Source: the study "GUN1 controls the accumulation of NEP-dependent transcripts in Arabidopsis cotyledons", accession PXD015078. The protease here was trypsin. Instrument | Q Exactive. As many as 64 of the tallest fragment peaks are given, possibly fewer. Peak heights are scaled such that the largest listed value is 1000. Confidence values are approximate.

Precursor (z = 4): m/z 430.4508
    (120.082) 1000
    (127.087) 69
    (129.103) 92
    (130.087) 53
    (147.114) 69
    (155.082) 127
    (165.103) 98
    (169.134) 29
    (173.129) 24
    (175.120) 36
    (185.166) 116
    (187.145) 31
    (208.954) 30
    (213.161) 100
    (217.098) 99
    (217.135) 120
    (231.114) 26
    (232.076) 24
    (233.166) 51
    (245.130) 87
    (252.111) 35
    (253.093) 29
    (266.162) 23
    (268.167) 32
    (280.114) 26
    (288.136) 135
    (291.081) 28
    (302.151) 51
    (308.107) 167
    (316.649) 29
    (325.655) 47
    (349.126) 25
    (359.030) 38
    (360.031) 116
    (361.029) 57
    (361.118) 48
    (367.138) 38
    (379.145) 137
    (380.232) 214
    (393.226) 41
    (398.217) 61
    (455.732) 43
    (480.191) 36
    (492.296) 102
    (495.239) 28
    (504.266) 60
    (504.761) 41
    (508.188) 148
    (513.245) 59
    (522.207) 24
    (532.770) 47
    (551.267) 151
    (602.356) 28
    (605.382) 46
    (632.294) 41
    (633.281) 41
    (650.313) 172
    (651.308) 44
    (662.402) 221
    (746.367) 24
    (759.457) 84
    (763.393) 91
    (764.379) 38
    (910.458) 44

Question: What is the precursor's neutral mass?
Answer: Subtract 1.00728 from the m/z and multiply the result by 4: 1717.774 Da.

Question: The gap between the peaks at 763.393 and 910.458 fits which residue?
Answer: Subtraction gives 147.065, which matches the residue mass of phenylalanine (F) (147.068).

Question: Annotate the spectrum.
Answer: 147.114 is y1 +K; 398.217 is y3 +NH; 513.245 is y4 +D; 325.655 is y5 2+ +H; 763.393 is y6 +L; 910.458 is y7 +F; 455.732 is y7 2+; 532.770 is y9 2+ +GP; 308.107 is b2 +FC(+57.02); 379.145 is b3 +A; 508.188 is b4 +E; 129.103 is y1-H2O; 130.087 is y1-NH3; 266.162 is y2-H2O; 495.239 is y4-H2O; 632.294 is y5-H2O; 633.281 is y5-NH3; 316.649 is y5-H2O 2+; 746.367 is y6-NH3; 280.114 is a2; 480.191 is a4; 127.087 is internal-GP-CO; 155.082 is internal-GP; 217.135 is internal-PF-CO; 232.076 is internal-C(+57.02)A; 245.130 is internal-PF; 252.111 is internal-NH; 253.093 is internal-HD; 302.151 is internal-FGP; 361.118 is internal-C(+57.02)AE; 367.138 is internal-HDN; 120.082 is immonium F

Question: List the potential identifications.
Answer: FC(+57.02)AEFGPFLHDNHK
ID confidence: very high, 99%